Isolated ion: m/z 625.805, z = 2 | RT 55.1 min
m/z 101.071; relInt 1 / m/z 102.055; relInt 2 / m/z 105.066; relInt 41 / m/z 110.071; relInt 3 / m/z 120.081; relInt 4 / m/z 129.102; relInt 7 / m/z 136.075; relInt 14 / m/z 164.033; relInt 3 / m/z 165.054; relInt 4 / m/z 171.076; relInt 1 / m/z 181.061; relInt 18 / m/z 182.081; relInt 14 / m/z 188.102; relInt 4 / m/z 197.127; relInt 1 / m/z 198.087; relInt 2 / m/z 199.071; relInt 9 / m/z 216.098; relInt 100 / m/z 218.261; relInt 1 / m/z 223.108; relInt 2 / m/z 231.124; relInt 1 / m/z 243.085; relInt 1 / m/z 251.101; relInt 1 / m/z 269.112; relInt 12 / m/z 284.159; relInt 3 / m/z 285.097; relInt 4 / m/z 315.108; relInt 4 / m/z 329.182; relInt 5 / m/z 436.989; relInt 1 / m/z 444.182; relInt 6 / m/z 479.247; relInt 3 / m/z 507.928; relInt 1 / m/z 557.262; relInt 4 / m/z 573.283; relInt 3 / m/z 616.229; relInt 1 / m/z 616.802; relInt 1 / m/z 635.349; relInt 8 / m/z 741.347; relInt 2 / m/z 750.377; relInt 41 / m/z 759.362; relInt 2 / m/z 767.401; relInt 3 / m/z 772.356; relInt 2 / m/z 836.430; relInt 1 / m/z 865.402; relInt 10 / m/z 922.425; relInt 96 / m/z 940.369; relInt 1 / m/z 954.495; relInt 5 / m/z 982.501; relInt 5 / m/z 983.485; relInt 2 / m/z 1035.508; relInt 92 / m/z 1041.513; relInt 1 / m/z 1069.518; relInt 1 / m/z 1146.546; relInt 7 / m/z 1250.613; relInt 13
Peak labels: 216.10 [b2]; 922.43 [y8]; 1035.51 [y9]; 750.38 [y6]; 136.08 [imm(Y)]; 182.08 [y1]; 269.11 [y2]; 865.40 [y7]; 199.07 [b2-NH3]; 635.35 [y5]; 1146.55 [y10-NH3]; 444.18 [int(GDDR)]; 982.50 [b9]; 954.50 [a9]; 329.18 [b3]; 188.10 [a2]; 479.25 [y4]; 573.28 [y10-H2O++]; 772.36 [b7]; 198.09 [b2-H2O]; 1069.52 [b10]; 616.80 [p-H2O++]; 101.07 [imm(Q)]; 251.10 [y2-H2O]
Peptide call: SQIGDDRPISY
Confidence: confident, 99%
Cleavages seen: 8 of 10; Protein: U4/U6 small nuclear ribonucleoprotein Prp4 (PRPF4, O43172); Protein positions: 226-236; Organism: Homo sapiens; Measured neutral mass: 1249.595 Da

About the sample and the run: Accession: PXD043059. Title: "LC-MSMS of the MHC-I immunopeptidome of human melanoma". Derived from Homo sapiens. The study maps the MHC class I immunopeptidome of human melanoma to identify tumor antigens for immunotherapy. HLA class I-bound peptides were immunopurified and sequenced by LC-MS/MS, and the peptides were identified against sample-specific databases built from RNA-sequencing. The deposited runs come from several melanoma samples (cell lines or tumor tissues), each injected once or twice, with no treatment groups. Recorded for this sample: extract: MHC class I immunoprecipitated peptides. The experiment did not involve protease digestion of the sample. Instrument: orbitrap.